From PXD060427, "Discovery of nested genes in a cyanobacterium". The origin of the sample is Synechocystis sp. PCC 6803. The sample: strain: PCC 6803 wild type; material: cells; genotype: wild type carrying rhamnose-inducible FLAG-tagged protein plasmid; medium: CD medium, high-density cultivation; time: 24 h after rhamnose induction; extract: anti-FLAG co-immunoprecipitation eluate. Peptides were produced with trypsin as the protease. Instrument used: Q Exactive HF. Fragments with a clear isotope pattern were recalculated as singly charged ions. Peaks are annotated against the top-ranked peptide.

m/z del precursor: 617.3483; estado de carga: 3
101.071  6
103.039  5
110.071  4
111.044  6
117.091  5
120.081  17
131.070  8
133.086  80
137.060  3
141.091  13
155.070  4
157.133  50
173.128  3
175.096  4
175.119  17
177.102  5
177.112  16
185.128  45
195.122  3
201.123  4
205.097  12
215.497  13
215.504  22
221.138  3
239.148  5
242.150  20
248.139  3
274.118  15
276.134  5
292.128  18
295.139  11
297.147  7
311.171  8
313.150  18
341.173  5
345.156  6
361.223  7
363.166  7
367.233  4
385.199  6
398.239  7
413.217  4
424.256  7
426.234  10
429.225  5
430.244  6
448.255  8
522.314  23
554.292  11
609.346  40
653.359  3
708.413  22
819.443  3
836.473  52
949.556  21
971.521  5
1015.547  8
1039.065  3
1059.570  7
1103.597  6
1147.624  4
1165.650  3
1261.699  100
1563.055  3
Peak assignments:
m/z 101.07: Imm-Q
m/z 110.07: Imm-H
m/z 120.08: Imm-F
m/z 157.13: a2
m/z 173.13: int SI-CO
m/z 175.12: y1
m/z 177.10: int GF-CO
m/z 185.13: b2
m/z 201.12: int SI
m/z 205.10: int GF
m/z 242.15: b3
m/z 274.12: int GFS-H2O
m/z 276.13: int AGF
m/z 292.13: int GFS
m/z 295.14: int PSQ-H2O
m/z 313.15: int PSQ
m/z 363.17: int AGFS
m/z 426.23: int IPSQ
m/z 522.31: y4
m/z 554.29: int PSQIQ
m/z 609.35: y5
m/z 653.36: int PSQIQV
m/z 708.41: y6
m/z 819.44: y7-NH3
m/z 836.47: y7
m/z 949.56: y8
m/z 1147.62: y10-NH3
m/z 1261.70: y11
Sequence: IAGFSIPSQIQVSPLHR (99%)
Mods: none
Elemental formula: C84H136N24O23
Monoisotopic mass: 1849.0210 Da
Precursor mass error: +1.1 ppm
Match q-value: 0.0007
Precursor neutral mass: 1849.023 Da